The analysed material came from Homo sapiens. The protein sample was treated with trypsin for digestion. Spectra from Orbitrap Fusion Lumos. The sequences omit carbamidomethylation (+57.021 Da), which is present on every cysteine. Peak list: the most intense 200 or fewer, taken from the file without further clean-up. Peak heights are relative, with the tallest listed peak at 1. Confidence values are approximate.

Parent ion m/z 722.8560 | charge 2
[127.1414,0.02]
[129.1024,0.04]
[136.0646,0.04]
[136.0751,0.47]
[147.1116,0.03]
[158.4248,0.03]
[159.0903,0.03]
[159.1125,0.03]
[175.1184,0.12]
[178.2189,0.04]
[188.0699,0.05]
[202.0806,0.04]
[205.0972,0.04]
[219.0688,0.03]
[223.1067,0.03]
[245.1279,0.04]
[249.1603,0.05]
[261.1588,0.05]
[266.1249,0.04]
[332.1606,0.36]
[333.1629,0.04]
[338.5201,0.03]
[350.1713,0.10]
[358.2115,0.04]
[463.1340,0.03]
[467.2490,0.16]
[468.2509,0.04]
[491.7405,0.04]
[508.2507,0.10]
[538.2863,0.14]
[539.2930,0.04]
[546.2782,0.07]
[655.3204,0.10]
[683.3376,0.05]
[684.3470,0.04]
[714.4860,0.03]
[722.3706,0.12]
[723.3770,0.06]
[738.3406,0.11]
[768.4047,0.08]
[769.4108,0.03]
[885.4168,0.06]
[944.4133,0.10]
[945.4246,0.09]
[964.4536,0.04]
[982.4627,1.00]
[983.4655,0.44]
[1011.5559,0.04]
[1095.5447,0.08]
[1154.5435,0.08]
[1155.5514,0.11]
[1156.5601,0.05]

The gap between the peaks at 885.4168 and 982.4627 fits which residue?
Subtraction gives 97.0459, which matches the residue mass of proline (P) (97.0528).

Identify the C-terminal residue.
R (arginine).

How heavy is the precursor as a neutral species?
1443.697 Da = 2 × (m/z − 1.00728).

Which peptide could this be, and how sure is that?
{"VSYLPFTEAFDR": "99%"}

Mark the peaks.
imm. Y at 136.0751 | a2 at 159.1125 | y1 at 175.1184 | internal PF at 245.1279 | b3-H2O at 332.1606 | b3-H2O iso1 at 333.1629 | b3 at 350.1713 | internal LPF at 358.2115 | y4 at 508.2507 | y6 at 738.3406 | y7 at 885.4168 | y8-H2O at 964.4536 | y8 at 982.4627 | y8 iso1 at 983.4655 | y9 at 1095.5447

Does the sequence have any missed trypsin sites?
There are none.

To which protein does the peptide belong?
Selenoprotein N (SELENON, Q9NZV5), residues 428 to 439.

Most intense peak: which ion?
The peak at m/z 982.4627 is y8: the last 8 residues (PFTEAFDR), charge 1+.